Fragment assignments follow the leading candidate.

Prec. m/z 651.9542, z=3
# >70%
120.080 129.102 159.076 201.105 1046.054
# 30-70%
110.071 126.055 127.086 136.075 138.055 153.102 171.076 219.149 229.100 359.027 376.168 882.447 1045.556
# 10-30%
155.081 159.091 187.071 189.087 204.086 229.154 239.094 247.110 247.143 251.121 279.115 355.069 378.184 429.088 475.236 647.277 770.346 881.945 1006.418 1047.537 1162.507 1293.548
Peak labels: 1006.418 (y8), 1162.507 (y10), 1293.548 (y11), 647.277 (y11++), 770.346 (y13++), 187.071 (b2), 159.076 (a2), 376.168 (int. PMF), 378.184 (int. MFV), 475.236 (int. PMFV), 110.071 (immonium H), 120.080 (immonium F), 136.075 (immonium Y)
Leading candidate: DAPMFVMGVNHEKYDNS
Certainty: probable, 90%
Other candidates: -
Modifications: none; Chemical formula: C84H124N22O28S2; Calculated mass: 1952.8397 Da; Error: +0.6 ppm; Matched intensity: 29%; Cleavages seen: 5 of 16; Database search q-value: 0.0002; Organism: Homo sapiens; Precursor neutral mass: 1952.841 Da

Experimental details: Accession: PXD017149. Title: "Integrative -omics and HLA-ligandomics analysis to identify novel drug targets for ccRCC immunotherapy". Sampled organism(s): Homo sapiens. Protease treatment was omitted before the peptides were measured. Instrument = LTQ Orbitrap; fragmentation = HCD.